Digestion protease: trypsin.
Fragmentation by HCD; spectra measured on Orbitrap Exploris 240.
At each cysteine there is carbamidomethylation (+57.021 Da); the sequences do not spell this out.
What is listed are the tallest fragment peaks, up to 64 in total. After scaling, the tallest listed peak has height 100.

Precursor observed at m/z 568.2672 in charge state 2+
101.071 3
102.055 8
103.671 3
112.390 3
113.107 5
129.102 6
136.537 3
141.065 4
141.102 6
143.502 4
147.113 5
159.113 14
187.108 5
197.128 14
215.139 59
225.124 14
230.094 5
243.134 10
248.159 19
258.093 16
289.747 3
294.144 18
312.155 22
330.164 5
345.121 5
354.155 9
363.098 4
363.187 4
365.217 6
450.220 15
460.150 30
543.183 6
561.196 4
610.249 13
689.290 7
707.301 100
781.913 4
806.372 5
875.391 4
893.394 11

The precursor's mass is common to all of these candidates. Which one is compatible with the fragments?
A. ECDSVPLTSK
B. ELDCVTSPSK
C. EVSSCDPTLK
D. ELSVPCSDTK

Option D, ELSVPCSDTK. The b and y ions that match come to 1 for A, 3 for B, 1 for C and 11 for D.

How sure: confident, 99%
Assignments:
mz,ion
707.301,y6
215.139,a2
460.150,internal PCSD
312.155,b3-H2O
248.159,y2
258.093,internal PC
450.220,y4
159.113,internal SV-CO
225.124,b2-H2O
197.128,internal VP
610.249,y5
893.394,y8
243.134,b2
354.155,y6++
102.055,a1
689.290,y6-H2O
129.102,y1-H2O
345.121,internal PCS
230.094,internal PC-CO
330.164,b3
806.372,y7
147.113,y1
187.108,internal SV
363.098,internal CSD
875.391,y8-H2O
561.196,internal PCSDT
363.187,y3